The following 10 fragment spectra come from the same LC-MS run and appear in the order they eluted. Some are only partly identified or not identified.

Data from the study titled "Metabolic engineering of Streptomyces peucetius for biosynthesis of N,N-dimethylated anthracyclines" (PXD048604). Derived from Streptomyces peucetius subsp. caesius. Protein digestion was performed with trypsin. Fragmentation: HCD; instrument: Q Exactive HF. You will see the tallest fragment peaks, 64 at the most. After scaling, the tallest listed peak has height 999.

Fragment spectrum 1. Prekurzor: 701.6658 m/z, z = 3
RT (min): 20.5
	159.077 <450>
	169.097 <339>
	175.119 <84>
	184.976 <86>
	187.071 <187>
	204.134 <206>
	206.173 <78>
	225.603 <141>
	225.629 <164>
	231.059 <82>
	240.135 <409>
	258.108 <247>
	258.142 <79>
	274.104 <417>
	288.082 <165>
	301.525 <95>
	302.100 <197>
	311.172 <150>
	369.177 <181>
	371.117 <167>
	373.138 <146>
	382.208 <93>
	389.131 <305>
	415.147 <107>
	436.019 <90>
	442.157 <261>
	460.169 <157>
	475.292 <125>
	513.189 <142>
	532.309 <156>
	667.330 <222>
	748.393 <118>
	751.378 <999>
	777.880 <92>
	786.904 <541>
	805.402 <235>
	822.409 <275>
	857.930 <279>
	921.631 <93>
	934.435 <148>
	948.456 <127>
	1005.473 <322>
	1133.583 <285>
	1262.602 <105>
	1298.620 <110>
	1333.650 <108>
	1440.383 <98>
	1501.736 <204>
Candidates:
1. TGDDAAAPAAEKAESADK[Carbamidomethyl]AEK	tentative, 45%
2. TGDDAAAPAAEKAESADKAEK[Carbamidomethyl]	speculative, 20%
Observed mass: 2101.976 Da
Peak labels for the first candidate: 159.08: b2+, 169.10: internal-AP, 187.07: internal-DA, 231.06: internal-DD, 240.14: internal-AAP, 258.11: internal-DAA, 258.14: y2-H2O+, 274.10: b3+, 288.08: internal-GDD, 302.10: internal-DDA, 311.17: internal-AAAP, 369.18: internal-PAAE, 371.12: b4-H2O+, 389.13: b4+, 442.16: b5-H2O+, 460.17: b5+, 513.19: b6-H2O+, 532.31: y4+, 667.33: y12++, 751.38: y14++, 777.88: y15-H2O++, 786.90: y15++, 805.40: y7+, 822.41: y16++, 857.93: y17++, 934.44: y8+, 1005.47: y9+, 1133.58: y10+, 1262.60: y11+, 1333.65: y12+, 1501.74: y14+

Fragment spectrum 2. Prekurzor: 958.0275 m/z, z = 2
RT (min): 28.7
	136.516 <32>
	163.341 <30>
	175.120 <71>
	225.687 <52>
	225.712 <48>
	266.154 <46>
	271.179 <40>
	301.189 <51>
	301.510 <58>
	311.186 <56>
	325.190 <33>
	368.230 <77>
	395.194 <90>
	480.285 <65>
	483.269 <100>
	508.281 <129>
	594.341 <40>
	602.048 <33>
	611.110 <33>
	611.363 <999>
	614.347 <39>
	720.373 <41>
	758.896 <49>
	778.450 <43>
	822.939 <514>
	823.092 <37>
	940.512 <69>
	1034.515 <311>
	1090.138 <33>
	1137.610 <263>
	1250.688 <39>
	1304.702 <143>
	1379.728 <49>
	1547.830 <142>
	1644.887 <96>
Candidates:
1. AAKPPAELPAGSVDPGRPGK	good, 90%
Modifications: none | Theoretical neutral mass: 1914.0323 Da | Observed mass: 1914.040 Da | Specificity: one end was not made by the enzyme | Order taken from the database: A1-K3, P5-A6, P9-D14, P15-R17, P18-K20
Peak labels: 266.15: internal-PPA, 271.18: b3+, 301.19: y3+, 311.19: internal-PGR, 368.23: b4+, 395.19: internal-PPAE, 508.28: internal-PPAEL, 594.34: y6-NH3+, 611.36: y6+, 778.45: b8+, 822.94: y17++, 1137.61: y12+, 1250.69: y13+, 1304.70: b14+, 1379.73: y14+, 1547.83: y16+, 1644.89: y17+

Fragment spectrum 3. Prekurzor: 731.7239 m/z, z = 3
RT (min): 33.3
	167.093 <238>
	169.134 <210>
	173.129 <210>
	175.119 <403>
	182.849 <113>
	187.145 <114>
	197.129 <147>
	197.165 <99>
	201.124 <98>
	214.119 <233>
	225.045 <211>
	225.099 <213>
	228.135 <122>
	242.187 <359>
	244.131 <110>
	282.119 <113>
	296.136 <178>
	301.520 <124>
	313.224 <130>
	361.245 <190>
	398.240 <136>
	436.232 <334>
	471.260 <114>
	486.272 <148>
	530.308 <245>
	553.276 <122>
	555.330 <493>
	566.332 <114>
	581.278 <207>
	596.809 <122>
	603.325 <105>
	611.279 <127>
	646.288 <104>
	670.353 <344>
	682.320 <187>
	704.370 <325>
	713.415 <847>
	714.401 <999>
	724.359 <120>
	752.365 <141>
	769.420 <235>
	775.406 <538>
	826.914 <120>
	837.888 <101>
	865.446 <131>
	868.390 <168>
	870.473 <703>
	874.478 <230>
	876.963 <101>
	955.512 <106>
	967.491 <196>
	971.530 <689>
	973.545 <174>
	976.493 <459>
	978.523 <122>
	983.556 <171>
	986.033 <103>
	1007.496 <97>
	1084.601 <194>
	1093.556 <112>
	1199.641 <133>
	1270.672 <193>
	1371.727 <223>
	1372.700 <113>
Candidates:
1. LKAEVSH[Carbamidomethyl]TADTITVDGHTIK	fair, 70%
Observed mass: 2192.150 Da
Peak labels: 242.19: b2+, 296.14: internal-GHT, 313.22: b3+, 361.25: y3+, 555.33: y5+, 596.81: b11-H2O++, 670.35: y6+, 704.37: b13-NH3++, 769.42: y7+, 826.91: y15++, 870.47: y8+, 967.49: b18++, 976.49: y18++, 983.56: y9+, 1084.60: y10+, 1199.64: y11+, 1270.67: y12+, 1371.73: y13+

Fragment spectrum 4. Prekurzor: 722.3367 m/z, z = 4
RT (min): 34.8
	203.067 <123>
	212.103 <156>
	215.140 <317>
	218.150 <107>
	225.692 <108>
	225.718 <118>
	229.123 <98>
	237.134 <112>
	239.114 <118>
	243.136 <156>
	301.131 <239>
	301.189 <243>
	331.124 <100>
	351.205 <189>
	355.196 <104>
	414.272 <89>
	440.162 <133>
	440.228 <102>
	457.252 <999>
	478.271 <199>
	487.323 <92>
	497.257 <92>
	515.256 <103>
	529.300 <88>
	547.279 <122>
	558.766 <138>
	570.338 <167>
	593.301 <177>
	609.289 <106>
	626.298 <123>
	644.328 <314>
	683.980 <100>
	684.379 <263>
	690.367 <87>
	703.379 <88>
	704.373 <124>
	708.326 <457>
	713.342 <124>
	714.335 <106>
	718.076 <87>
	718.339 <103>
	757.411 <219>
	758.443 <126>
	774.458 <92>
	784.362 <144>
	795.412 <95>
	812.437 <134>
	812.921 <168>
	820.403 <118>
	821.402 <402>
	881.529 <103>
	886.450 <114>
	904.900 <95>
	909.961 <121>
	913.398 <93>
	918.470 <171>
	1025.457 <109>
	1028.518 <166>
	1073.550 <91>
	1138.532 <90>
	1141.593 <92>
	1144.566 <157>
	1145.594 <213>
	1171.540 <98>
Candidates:
1. ELYHTSAESNN[Deamidated]GRFSNKEIDDLM[Oxidation]AK	fair, 70%
2. ELYHTSAESN[Deamidated]NGRFSNKEIDDLM[Oxidation]AK	speculative, 10%
3. ELYHTSAESNNGRFSN[Deamidated]KEIDDLM[Oxidation]AK	speculative, 5%
Observed mass: 2885.318 Da
Peak labels for the first candidate: 215.14: a2+, 218.15: y2+, 243.14: b2+, 301.19: y3-CH4SO+, 331.12: internal-ESN, 414.27: y4-CH4SO+, 478.27: y4+, 529.30: y5-CH4SO+, 547.28: y14+++, 593.30: y5+, 626.30: b5-H2O+, 644.33: y6-CH4SO+, 708.33: y6+, 718.08: parent-NH3++++, 757.41: y7-CH4SO+, 784.36: b7-H2O+, 820.40: y14++, 821.40: y7+, 886.45: y8-CH4SO+, 904.90: b16++, 913.40: b8-H2O+, 1138.53: b20-H2O++

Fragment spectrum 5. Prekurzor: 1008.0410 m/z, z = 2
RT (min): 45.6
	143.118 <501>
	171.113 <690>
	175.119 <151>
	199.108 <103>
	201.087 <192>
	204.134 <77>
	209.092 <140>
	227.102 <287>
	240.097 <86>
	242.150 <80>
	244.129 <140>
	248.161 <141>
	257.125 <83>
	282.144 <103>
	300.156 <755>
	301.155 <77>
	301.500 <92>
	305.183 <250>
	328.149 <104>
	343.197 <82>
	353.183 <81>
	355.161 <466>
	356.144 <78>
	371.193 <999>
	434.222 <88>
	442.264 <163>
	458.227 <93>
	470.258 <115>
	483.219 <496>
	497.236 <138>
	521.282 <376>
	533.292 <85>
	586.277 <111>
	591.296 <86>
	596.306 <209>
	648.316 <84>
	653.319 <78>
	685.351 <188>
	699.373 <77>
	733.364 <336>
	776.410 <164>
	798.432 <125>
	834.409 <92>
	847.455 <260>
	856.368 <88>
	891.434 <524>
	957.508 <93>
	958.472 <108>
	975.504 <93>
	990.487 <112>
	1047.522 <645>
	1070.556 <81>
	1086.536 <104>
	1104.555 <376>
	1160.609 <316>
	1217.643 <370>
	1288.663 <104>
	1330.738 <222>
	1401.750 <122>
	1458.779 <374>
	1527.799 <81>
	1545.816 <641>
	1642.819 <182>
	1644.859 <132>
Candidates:
1. AVEAVSGALLEQAKDVETK[Carbamidomethyl]	tentative, 45%
2. AVEAVSGALLEQAKDVE[Carbamidomethyl]TK	speculative, 25%
Observed mass: 2014.067 Da
Peak labels for the first candidate: 143.12: a2+, 171.11: b2+, 201.09: internal-EA, 204.13: y1+, 242.15: internal-GAL, 244.13: internal-KD, 282.14: b3-H2O+, 300.16: b3+, 305.18: y2+, 343.20: a4+, 353.18: b4-H2O+, 371.19: b4+, 434.22: y3+, 442.26: a5+, 470.26: b5+, 533.29: y4+, 596.31: b7-H2O+, 648.32: y5+, 685.35: b8+, 776.41: y6+, 798.43: b9+, 847.46: y7+, 957.51: y8-H2O+, 958.47: y8-NH3+, 975.50: y8+, 1086.54: y9-H2O+, 1104.56: y9+, 1217.64: y10+, 1330.74: y11+, 1401.75: y12+, 1458.78: y13+, 1527.80: y14-H2O+, 1545.82: y14+, 1644.86: y15+

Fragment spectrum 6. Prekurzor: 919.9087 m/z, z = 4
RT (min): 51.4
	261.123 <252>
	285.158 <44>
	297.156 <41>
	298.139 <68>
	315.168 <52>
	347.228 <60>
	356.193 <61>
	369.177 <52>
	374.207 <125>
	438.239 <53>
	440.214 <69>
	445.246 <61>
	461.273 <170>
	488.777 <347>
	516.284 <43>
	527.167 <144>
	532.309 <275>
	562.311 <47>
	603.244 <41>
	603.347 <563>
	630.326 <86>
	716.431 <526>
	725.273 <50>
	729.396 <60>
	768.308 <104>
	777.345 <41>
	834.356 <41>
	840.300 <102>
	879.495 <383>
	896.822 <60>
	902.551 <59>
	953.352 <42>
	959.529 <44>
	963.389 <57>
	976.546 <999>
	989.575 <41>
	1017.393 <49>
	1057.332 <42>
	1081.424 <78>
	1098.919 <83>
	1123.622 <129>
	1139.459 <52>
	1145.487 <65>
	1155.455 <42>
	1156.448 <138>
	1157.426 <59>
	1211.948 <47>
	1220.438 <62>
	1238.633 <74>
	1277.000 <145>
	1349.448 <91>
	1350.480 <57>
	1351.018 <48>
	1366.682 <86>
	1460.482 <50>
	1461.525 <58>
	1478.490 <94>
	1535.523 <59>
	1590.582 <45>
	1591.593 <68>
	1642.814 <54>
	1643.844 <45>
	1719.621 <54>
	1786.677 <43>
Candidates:
1. LQN[Deamidated]GGC[Carbamidomethyl]HPTDGC[Carbamidomethyl]YEEGKEFEGADFPYLAANVTK isolated at M+1	good, 85%
2. LQ[Deamidated]NGGC[Carbamidomethyl]HPTDGC[Carbamidomethyl]YEEGKEFEGADFPYLAANVTK isolated at M+1	speculative, 5%
Modifications: deamidation on N3, carbamidomethylation on C6 and carbamidomethylation on C12 | Theoretical neutral mass: 3674.5930 Da | Observed mass: 3675.606 Da (M+1 peak) | Order taken from the database: L1-Q2, N3-H7, P8-D10, G11-E14, G16-E18, F19-E20, G21-A22, V31-K33
Peak labels for the first candidate: 261.12: internal-PY, 297.16: internal-EGK-H2O, 315.17: internal-EGK, 347.23: y3+, 356.19: internal-AANV, 374.21: internal-PYL, 445.25: internal-PYLA, 461.27: y4+, 488.78: y9++, 516.28: internal-PYLAA, 532.31: y5+, 562.31: y10++, 603.35: y6+, 630.33: internal-PYLAAN, 716.43: y7+, 768.31: b7+, 879.50: y8+, 959.53: y9-NH3+, 976.55: y9+, 1017.39: b18++, 1081.42: b10+, 1123.62: y10+, 1145.49: y31+++, 1155.46: b20++, 1238.63: y11+, 1277.00: b23++, 1366.68: y13+, 1590.58: b14+, 1591.59: b14+ iso1, 1642.81: y15+, 1719.62: b15+

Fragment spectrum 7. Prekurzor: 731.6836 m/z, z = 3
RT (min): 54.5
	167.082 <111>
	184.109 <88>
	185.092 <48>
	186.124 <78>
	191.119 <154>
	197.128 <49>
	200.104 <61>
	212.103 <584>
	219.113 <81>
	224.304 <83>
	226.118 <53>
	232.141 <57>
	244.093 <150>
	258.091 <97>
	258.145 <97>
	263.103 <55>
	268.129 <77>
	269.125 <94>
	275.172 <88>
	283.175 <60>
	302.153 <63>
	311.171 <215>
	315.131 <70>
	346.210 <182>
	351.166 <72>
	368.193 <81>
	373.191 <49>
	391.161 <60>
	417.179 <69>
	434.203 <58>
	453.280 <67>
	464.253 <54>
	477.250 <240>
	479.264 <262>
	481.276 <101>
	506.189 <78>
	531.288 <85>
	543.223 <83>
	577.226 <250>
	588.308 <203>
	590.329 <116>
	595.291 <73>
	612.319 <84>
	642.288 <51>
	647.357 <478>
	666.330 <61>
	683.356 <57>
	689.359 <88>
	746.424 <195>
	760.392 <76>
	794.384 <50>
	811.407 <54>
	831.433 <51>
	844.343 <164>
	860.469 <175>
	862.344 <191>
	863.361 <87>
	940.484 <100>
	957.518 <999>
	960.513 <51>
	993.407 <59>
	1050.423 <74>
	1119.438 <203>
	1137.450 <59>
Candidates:
1. AN[Deamidated]GAFDPSTMGSVPNVGLMAQK	good, 95%
Modifications: deamidation on N2 | Theoretical neutral mass: 2192.0242 Da | Observed mass: 2192.029 Da | Order taken from the database: A1-G3, F5-D6, S8-M10, Q21-K22
Peak labels: 167.08: internal-PS-H2O, 184.11: internal-PN-CO, 185.09: internal-PS, 191.12: internal-AF-CO, 197.13: internal-VP, 200.10: internal-AQ, 212.10: internal-PN, 219.11: internal-AF, 244.09: b3+, 258.15: y2-NH3+, 263.10: internal-FD, 275.17: y2+, 302.15: internal-GLM, 311.17: internal-VPN, 315.13: b4+, 346.21: y3+, 368.19: internal-PNVG, 373.19: internal-GLMA, 391.16: internal-N[Deamidated]GAF, 417.18: internal-PSTM, 477.25: y4+, 479.26: y9++, 481.28: internal-PNVGL, 577.23: b6+, 590.33: y5+, 612.32: internal-PNVGLM, 647.36: y6+, 746.42: y7+, 760.39: y15++, 844.34: b9-H2O+, 860.47: y8+, 957.52: y9+, 993.41: b10+, 1050.42: b11+, 1119.44: b12-H2O+, 1137.45: b12+

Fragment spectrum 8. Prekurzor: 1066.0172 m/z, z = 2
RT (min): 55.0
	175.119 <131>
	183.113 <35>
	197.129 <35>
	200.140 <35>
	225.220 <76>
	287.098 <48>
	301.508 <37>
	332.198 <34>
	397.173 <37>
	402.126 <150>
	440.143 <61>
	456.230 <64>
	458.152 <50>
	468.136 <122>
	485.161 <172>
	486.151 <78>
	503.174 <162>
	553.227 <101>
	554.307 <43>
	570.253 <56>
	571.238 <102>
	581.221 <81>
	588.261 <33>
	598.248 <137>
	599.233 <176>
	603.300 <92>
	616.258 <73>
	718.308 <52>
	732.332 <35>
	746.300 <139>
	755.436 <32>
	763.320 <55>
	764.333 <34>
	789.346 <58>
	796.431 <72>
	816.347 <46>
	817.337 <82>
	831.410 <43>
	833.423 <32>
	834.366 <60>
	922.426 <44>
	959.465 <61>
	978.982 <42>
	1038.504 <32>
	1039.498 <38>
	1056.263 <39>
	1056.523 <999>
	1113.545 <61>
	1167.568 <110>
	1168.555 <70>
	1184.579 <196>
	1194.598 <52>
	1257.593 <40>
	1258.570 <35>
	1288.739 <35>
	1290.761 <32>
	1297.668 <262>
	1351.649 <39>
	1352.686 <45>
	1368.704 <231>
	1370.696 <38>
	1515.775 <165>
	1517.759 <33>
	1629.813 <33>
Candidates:
1. [Carbamidomethyl]-GGDDTLFALQPGAVEFGSHR	tentative, 60%
2. GGD[Carbamidomethyl]DTLFALQPGAVEFGSHR	speculative, 10%
Observed mass: 2130.020 Da
Peak labels for the first candidate: 175.12: y1+, 287.10: b3+, 332.20: internal-LFA, 402.13: b4+, 456.23: y4+, 485.16: b5-H2O+, 503.17: b5+, 588.26: a6+, 598.25: b6-H2O+, 603.30: y5+, 616.26: b6+, 763.32: b7+, 816.35: b8-H2O+, 831.41: y7+, 834.37: b8+, 959.47: y9+, 1038.50: y10-H2O+, 1039.50: y10-NH3+, 1056.52: y10+, 1184.58: y11+, 1297.67: y12+, 1368.70: y13+, 1515.78: y14+

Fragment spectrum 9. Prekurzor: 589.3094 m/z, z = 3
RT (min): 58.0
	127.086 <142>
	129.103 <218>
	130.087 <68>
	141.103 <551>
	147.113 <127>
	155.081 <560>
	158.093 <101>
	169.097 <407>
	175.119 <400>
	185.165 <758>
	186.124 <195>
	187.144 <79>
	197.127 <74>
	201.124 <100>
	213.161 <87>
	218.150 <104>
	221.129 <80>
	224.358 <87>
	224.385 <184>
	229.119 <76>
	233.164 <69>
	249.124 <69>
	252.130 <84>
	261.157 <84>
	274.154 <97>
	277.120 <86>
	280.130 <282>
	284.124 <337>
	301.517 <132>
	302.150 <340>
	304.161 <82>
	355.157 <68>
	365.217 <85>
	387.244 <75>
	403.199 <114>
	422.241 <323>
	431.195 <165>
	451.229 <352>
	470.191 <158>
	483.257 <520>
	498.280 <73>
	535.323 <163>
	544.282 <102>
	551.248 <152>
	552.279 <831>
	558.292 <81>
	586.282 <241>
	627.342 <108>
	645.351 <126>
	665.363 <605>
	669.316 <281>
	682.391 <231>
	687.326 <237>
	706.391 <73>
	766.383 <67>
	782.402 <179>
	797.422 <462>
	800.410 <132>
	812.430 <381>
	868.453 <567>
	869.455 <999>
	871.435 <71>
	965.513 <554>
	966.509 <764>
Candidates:
1. GDEK[Carbamidomethyl]VTIPGFLTFER	speculative, 35%
2. [Carbamidomethyl]-GDEKVTIPGFLTFER	speculative, 30%
3. GDE[Carbamidomethyl]KVTIPGFLTFER	speculative, 5%
Observed mass: 1764.906 Da
Peak labels for the first candidate: 127.09: internal-PG-CO, 155.08: internal-PG, 158.09: y1-NH3+, 175.12: y1+, 201.12: internal-VT, 221.13: internal-TF-CO, 249.12: internal-TF, 277.12: internal-FE, 302.15: internal-PGF, 304.16: y2+, 451.23: y3+, 470.19: b4-NH3+, 552.28: y4+, 558.29: a5+, 586.28: b5+, 665.36: y5+, 669.32: b6-H2O+, 687.33: b6+, 782.40: b7-H2O+, 797.42: y13++, 800.41: b7+, 812.43: y6+, 869.46: y7+, 966.51: y8+

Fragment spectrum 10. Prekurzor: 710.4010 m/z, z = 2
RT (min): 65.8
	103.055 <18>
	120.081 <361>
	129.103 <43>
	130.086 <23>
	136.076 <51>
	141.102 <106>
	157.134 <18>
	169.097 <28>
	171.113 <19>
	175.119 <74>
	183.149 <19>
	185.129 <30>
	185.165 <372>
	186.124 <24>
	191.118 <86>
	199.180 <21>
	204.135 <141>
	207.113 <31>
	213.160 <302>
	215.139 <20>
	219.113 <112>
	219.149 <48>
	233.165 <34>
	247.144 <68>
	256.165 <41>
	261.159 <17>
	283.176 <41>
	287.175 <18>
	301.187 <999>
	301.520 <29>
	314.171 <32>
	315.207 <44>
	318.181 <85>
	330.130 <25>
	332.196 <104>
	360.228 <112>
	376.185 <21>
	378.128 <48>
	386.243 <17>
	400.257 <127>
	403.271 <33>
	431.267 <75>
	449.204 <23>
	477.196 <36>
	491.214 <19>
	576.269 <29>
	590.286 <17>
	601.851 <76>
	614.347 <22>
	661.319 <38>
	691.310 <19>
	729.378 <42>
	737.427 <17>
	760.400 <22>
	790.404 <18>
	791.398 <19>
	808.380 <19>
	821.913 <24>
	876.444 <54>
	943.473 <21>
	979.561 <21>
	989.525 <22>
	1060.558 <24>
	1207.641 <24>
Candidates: unidentified
Observed mass: 1418.787 Da